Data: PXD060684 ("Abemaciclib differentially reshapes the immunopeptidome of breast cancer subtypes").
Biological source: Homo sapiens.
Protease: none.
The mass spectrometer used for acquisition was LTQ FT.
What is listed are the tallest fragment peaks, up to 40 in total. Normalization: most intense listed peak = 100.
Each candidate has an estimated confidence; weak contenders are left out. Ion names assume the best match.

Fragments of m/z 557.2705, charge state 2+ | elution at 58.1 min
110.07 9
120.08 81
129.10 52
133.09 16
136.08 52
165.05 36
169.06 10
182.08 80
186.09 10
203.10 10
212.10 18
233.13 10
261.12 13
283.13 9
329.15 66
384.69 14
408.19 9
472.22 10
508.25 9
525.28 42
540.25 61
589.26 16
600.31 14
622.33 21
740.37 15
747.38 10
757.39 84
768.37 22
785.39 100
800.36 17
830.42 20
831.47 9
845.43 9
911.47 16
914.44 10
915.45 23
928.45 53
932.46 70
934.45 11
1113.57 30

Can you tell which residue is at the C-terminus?
Tyrosine (Y).

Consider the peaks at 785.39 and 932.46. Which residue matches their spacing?
Here the gap is 147.07, a match for phenylalanine (F) with its residue mass of 147.07.

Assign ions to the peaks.
182.08 y(1)+, 329.15 y(2)+, 589.26 y(4)+, 800.36 y(6)+, 928.45 y(7)+, 186.09 b(2)+, 525.28 b(5)+, 622.33 b(6)+, 785.39 b(7)+, 932.46 b(8)+, 169.06 b(2)-NH3+, 508.25 b(5)-NH3+, 768.37 b(7)-NH3+, 384.69 b(7)-NH3++, 914.44 b(8)-H2O+, 757.39 a(7)+, 212.10 PN internal, 233.13 PY-CO internal, 261.12 PY internal, 408.19 PYF internal, 472.22 PNPY internal, 120.08 immonium F, 136.08 immonium Y

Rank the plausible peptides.
GQKPNPYFY
Confidence: 99%
Other possibilities: none found

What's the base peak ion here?
The peak at m/z 785.39 is b(7)+: the first 7 residues (GQKPNPY), charge 1+.

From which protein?
Ras-related protein Rab-24 (RAB24, Q969Q5), residues 190 to 198.

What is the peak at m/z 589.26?
The ion observed at m/z 589.26 is y(4)+. It represents the last 4 residues (PYFY), charge 1+.